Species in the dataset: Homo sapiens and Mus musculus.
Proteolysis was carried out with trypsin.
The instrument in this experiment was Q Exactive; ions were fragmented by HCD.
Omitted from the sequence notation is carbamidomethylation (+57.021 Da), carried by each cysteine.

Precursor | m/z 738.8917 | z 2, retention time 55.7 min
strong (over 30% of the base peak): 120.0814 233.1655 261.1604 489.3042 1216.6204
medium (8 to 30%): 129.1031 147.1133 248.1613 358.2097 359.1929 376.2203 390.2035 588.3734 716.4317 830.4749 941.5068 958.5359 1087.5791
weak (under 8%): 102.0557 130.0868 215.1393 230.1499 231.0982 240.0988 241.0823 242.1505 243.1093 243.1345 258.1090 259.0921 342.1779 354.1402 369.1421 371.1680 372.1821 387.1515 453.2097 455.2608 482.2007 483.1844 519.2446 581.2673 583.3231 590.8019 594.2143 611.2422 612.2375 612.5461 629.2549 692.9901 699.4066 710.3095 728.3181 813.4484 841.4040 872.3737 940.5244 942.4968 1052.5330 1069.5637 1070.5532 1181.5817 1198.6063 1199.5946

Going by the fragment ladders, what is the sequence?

The 2+ precursor ion, m/z 738.8917, has neutral mass 1475.769 Da.

y ladder (C-terminus first), start = water + proton (19.018):
y1 147.1133: +128.0955 = K
y2 248.1613: +101.0480 = T
y3 376.2203: +128.0590 = Q
y4 489.3042: +113.0839 = L/I
y5 588.3734: +99.0692 = V
y6 716.4317: +128.0583 = Q
y7 830.4749: +114.0432 = N
y8 958.5359: +128.0610 = Q
y9 1087.5791: +129.0432 = a mass that would fit E
y10 1216.6204: +129.0413 = E
Beyond the last y ion, up to the whole peptide (MH+): 260.16 = a gap that could be F + L/I

Reading the b ions from the N-terminus, with a proton (1.007) as the start:
b2 261.1604: +260.1531 = a gap that could be F + L/I
b3 390.2035: +129.0431 = E
b4 519.2446: +129.0411 = a mass that would fit E

The steps fix [gap 260.1531]E[gap 129.0411]QNQVLQTK, where a mass stands for residues that they leave open. L is written for L/I.

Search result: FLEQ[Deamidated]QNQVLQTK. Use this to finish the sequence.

260.1531 = FL (calculated 260.152)
129.0411 = Q[Deamidated] (calculated 129.043)
Whole peptide: calculated 1475.762 Da, measured 1475.769.

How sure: almost certain, 99%
Marked peaks: 233.1655: a2, 120.0814: imm(F), 261.1604: b2, 489.3042: y4, 1216.6204: y10, 248.1613: y2, 830.4749: y7, 1087.5791: y9, 376.2203: y3, 588.3734: y5, 359.1929: y3-NH3, 958.5359: y8, 358.2097: y3-H2O, 390.2035: b3, 147.1133: y1, 941.5068: y8-NH3, 716.4317: y6, 129.1031: y1-H2O, 1199.5946: y10-NH3, 243.1345: int LE, 241.0823: int EQ[Deamidated]-H2O, 1198.6063: y10-H2O, 259.0921: int EQ[Deamidated], 243.1093: int QN, 369.1421: int EQ[Deamidated]Q-H2O, 1070.5532: y9-NH3, 230.1499: y2-H2O, 1069.5637: y9-H2O, 215.1393: int LE-CO, 519.2446: b4, 699.4066: y6-NH3, 342.1779: int NQV, 231.0982: int EQ[Deamidated]-CO, 130.0868: y1-NH3, 387.1515: int EQ[Deamidated]Q, 371.1680: int QNQ, 813.4484: y7-NH3, 872.3737: b7-NH3, 455.2608: int NQVL, 102.0557: imm(E), 940.5244: y8-H2O, 242.1505: int LQ, 258.1090: int Q[Deamidated]Q